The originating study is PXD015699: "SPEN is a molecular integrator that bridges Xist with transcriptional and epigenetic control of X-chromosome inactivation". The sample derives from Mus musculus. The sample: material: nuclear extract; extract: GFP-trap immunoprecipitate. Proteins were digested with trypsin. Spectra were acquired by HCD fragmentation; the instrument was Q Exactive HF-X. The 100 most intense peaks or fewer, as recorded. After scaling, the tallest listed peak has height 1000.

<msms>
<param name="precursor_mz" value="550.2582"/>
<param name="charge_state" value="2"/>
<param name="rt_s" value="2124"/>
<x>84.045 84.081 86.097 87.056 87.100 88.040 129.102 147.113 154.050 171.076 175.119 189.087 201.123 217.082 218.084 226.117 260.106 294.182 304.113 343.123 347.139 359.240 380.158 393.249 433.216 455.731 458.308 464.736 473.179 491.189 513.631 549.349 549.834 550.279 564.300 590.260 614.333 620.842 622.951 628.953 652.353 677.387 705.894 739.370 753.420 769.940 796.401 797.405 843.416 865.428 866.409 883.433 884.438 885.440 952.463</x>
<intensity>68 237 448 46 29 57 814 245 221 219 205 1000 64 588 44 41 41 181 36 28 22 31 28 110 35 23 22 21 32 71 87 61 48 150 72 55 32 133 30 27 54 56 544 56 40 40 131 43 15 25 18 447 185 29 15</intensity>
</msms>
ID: SESGSMQVFK
Assignment confidence: 0.99
Close rivals: none
Modifications: none | Formula: C46H74N12O17S | Calculated mass: 1098.5016 Da | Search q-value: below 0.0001 | Precursor neutral mass: 1098.502 Da
Fragment annotation:
189.09 a(2)
129.10 y(1)-H2O
217.08 b(2)
883.43 y(8)
147.11 y(1)
84.08 immonium K-NH3
884.44 y(8) iso1
294.18 y(2)
796.40 y(7)
393.25 y(3)
84.05 immonium E-H2O
652.35 y(5)
218.08 b(2) iso1
797.41 y(7) iso1
260.11 int. MQ
304.11 b(3)
433.22 y(8)-H2O++
885.44 y(8) iso2
343.12 b(4)-H2O
865.43 y(8)-H2O
347.14 int. SMQ
866.41 y(8)-NH3